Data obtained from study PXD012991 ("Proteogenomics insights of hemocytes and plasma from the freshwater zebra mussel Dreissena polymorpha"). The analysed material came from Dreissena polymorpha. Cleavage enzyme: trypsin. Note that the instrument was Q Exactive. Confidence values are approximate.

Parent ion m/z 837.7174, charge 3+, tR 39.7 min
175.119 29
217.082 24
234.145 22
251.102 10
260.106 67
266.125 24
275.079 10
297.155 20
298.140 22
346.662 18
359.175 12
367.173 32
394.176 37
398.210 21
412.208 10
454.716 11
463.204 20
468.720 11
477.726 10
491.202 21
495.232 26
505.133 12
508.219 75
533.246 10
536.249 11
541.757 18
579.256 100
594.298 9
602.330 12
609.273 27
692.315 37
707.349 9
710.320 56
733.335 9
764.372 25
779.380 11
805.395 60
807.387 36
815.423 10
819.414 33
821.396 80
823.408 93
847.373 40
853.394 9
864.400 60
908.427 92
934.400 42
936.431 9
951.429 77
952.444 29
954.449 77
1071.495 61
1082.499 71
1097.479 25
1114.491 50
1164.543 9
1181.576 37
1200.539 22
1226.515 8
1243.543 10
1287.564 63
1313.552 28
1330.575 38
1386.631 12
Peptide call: unassigned
Neutral mass: 2510.130 Da